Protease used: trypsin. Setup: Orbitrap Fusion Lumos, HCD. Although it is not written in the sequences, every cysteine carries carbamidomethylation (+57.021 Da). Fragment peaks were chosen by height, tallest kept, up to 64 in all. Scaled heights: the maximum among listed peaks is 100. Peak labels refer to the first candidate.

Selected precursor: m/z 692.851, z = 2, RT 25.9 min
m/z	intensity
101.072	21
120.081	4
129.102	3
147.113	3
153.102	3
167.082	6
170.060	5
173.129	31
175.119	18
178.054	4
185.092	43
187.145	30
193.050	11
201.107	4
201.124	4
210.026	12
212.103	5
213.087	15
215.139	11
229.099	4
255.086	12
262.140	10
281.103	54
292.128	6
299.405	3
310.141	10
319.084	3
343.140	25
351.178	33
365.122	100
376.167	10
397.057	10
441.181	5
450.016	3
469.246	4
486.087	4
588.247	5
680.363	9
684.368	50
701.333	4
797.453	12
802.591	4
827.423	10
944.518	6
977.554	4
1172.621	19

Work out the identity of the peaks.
[(175.119, "y1 +R"), (684.368, "y6"), (797.453, "y7 +I"), (944.518, "y8 +F"), (1172.621, "y10 +PM"), (213.087, "b2 +DP"), (310.141, "b3 +P"), (441.181, "b4 +M"), (588.247, "b5 +F"), (701.333, "b6 +I"), (292.128, "b3-H2O"), (185.092, "a2"), (376.167, "int(PMF)"), (120.081, "Imm-F")]

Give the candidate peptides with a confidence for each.
DPPMFIPTPVDR 99%

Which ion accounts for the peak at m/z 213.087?
The peak at m/z 213.087 is assigned to b2, which represents the first 2 residues (DP), charge 1+.

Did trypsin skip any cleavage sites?
Zero.